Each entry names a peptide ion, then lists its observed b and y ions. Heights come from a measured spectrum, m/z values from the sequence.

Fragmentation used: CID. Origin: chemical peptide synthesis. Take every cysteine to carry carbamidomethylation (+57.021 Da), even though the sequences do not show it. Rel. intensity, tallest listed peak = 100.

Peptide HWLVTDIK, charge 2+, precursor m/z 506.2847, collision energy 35
147.11 2 = y1, 260.20 53 = y2, 268.65 1 = b4 2+, 288.17 1 = y5 2+, 319.18 1 = b5 2+
324.15 28 = b2, 375.22 4 = y3, 433.23 1 = b7 2+, 437.23 5 = b3, 476.27 3 = y4
536.30 5 = b4, 575.34 6 = y5, 637.35 2 = b5, 688.42 38 = y6, 752.37 100 = b6
865.46 8 = b7, 874.50 26 = y7

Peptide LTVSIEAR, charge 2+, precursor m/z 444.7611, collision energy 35
175.12 1 = y1, 215.14 28 = b2, 244.65 1 = y4 2+, 246.16 7 = y2, 288.16 1 = y5 2+
314.21 2 = b3, 337.70 14 = y6 2+, 375.20 21 = y3, 388.22 2 = y7 2+, 401.24 7 = b4
488.28 18 = y4, 514.32 4 = b5, 575.31 61 = y5, 643.37 2 = b6, 674.38 100 = y6
714.40 1 = b7, 775.43 7 = y7

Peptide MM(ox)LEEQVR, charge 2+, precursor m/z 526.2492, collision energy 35
175.12 4 = y1, 266.15 1 = y4 2+, 274.19 5 = y2, 279.08 25 = b2, 330.67 1 = y5 2+
387.21 1 = y6 2+, 392.17 12 = b3, 402.25 8 = y3, 460.73 17 = y7 2+, 521.21 1 = b4
531.29 2 = y4, 650.25 3 = b5, 660.33 30 = y5, 773.42 100 = y6, 778.31 2 = b6
877.38 5 = b7, 920.45 6 = y7

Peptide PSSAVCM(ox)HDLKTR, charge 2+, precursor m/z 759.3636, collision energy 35
272.12 3 = b3, 276.17 10 = y2, 343.16 17 = b4, 385.22 1 = y6 2+, 404.26 17 = y3
442.23 18 = b5, 458.74 3 = y7 2+, 501.19 1 = b9 2+, 517.35 100 = y4, 538.75 8 = y8 2+
588.29 13 = y9 2+, 602.26 5 = b6, 621.78 3 = b11 2+, 623.81 13 = y10 2+, 632.37 30 = y5
667.32 45 = y11 2+, 672.31 5 = b12 2+, 710.84 33 = y12 2+, 749.30 2 = b7, 769.43 33 = y6
886.35 14 = b8, 916.47 17 = y7, 1001.38 60 = b9, 1076.50 53 = y8, 1114.47 17 = b10
1175.57 21 = y9, 1242.56 11 = b11, 1246.60 3 = y10, 1333.64 3 = y11, 1343.61 4 = b12
1420.67 1 = y12